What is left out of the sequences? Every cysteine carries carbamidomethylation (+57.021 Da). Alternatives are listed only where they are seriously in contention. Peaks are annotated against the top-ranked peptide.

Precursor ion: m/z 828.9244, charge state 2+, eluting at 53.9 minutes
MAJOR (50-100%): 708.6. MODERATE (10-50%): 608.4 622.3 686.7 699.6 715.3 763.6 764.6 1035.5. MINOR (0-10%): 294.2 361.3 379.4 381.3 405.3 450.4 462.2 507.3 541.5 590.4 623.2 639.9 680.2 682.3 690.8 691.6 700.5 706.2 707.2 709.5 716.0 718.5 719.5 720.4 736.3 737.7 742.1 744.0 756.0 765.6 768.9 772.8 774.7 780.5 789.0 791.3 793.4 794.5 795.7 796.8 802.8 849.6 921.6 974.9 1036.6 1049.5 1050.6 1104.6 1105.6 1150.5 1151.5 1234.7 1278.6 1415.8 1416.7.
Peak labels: 708.6 is y11²⁺ | 1035.5 is y8 | 608.4 is y5 | 699.6 is y11-H2O²⁺ | 622.3 is b5 | 763.6 is y12-H2O²⁺ | 1150.5 is y9 | 1049.5 is b8 | 1036.6 is y8+i | 736.3 is y6 | 294.2 is y2 | 849.6 is y7 | 921.6 is b7 | 379.4 is b3 | 1415.8 is y11 | 405.3 is y3-H2O | 1278.6 is y10 | 639.9 is y10²⁺ | 1151.5 is y9+i | 623.2 is b5+i | 361.3 is b3-H2O | 590.4 is y5-H2O | 1050.6 is b8+i | 1416.7 is y11+i | 507.3 is b4 | 791.3 is b6-NH3 | 1234.7 is b10
Suggested sequence: IQHQDWLQGKEFK
P(correct): 0.99
Runners-up: none
PTMs: none
Precursor mass error: -4.7 ppm
Explained intensity: 59%
Backbone bonds with an ion: 9 of 12
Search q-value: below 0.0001
Residues the ladder does not order: I1-Q2, G9-K10, F12-K13

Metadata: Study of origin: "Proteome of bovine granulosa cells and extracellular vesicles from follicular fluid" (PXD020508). Species sampled: Bos taurus. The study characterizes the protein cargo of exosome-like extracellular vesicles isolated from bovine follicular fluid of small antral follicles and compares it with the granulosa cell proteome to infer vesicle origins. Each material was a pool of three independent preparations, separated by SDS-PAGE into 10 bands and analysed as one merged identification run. Recorded for this sample: material: follicular fluid extracellular vesicles; setting: small antral follicles 3-6 mm; extract: SDS-PAGE 10 bands, in-gel trypsin digest. Protein digestion was performed with trypsin. The mass spectrometer used for acquisition was LTQ Orbitrap Velos. Expect fragment mass errors of up to 0.5 m/z.